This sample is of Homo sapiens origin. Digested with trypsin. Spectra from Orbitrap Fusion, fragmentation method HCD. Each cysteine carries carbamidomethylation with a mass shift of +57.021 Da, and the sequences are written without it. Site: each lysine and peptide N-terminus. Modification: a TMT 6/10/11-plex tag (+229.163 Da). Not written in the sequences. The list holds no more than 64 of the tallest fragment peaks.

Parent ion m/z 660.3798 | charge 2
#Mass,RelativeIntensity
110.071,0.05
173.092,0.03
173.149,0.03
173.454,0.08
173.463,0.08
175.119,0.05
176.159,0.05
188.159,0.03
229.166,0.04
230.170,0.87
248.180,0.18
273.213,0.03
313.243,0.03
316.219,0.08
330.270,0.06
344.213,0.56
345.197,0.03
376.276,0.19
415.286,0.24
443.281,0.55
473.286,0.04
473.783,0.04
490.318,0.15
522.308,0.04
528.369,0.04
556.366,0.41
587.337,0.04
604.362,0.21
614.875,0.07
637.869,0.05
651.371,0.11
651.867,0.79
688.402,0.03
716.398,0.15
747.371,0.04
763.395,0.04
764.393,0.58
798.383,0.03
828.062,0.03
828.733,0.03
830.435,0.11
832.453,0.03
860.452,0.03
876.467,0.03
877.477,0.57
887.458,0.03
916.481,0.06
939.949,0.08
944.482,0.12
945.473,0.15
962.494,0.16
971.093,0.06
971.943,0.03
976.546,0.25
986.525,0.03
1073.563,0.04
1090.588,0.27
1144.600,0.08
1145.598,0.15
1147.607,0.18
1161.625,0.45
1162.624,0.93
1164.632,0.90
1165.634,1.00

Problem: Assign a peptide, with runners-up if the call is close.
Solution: NVICNNK - 0.99

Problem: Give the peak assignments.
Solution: intact tag at 230.170, a1 at 316.219, b1 at 344.213, y1 at 376.276, a2 at 415.286, b2 at 443.281, y2 at 490.318, a3 at 528.369, b3 at 556.366, y3-NH3 at 587.337, y3 at 604.362, precursor-H2O(2+) at 651.371, precursor-NH3(2+) at 651.867, a4 at 688.402, b4 at 716.398, y4-NH3 at 747.371, y4 at 764.393, b5 at 830.435, y5-NH3 at 860.452, y5 at 877.477, a6 at 916.481, b6 at 944.482, y6 at 976.546

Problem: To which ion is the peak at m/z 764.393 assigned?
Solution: The signal at m/z 764.393 corresponds to y4, namely the last 4 residues (CNNK), charge 1+.

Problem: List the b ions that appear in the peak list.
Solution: b1, b2, b3, b4, b5 and b6.